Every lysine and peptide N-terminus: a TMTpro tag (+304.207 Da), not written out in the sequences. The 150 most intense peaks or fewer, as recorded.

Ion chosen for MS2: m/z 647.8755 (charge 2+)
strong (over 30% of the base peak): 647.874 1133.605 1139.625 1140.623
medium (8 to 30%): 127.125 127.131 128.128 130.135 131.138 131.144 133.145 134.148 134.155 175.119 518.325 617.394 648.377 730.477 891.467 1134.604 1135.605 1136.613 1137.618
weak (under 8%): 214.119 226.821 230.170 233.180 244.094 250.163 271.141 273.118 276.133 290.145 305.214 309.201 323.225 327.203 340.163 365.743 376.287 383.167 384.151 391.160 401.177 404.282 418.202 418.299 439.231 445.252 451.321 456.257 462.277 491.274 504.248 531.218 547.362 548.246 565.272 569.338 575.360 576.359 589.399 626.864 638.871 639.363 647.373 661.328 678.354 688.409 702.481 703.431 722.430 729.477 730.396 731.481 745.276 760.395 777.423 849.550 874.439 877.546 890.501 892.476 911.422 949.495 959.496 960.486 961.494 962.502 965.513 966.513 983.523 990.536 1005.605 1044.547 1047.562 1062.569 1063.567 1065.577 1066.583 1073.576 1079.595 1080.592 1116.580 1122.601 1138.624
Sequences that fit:
1) VNVLFQDR (0.99)
Monoisotopic mass: 1293.7366 Da; Precursor error: -0.1 ppm; Intensity explained: 58%; Bond coverage: 7 of 7; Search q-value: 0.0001; Source protein: Uncharacterized protein (Bd1687, Q6MME7); Location: 145-152; Precursor neutral mass: 1293.736 Da; Stretches of unproven order: none
Peaks accounted for:
- y1, 175.119
- y2, 290.145
- y3, 418.202
- y4, 565.272
- y5, 678.354
- y6, 777.423
- y7, 891.467
- b1, 404.282
- b2, 518.325
- b3, 617.394
- b4, 730.477
- b5, 877.546
- b6, 1005.605
- y2-17, 273.118
- y3-17, 401.177
- y4-17, 548.246
- y5-17, 661.328
- y6-17, 760.395
- y7-17, 874.439
- a1, 376.287
- a3, 589.399
- a4, 702.481
- a5, 849.550
- p-18^2+, 638.871
- p-17^2+, 639.363
- p^2+, 647.874
- internal-NVL, 327.203
- internal-FQD, 391.160
- internal-LFQD, 504.248
- whole tag, 305.214
- tag reporter, 127.125
- tag reporter, 127.131
- tag reporter, 128.128
- tag reporter, 130.135
- tag reporter, 131.138
- tag reporter, 131.144
- tag reporter, 133.145
- tag reporter, 134.148
- tag reporter, 134.155
- p^2+ isotope, 648.377
- b4 isotope, 731.481
- y7 isotope, 892.476

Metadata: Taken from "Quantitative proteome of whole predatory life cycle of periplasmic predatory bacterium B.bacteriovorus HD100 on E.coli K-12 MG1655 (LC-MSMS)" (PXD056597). Taxonomy: Bdellovibrio bacteriovorus HD100. Conditions of this sample: strain: HD100 and K-12 MG1655; material: cell pellet; genotype: wild type; medium: Ca/HEPES buffer. Cleaved with trypsin. These spectra were measured on Orbitrap Fusion Lumos.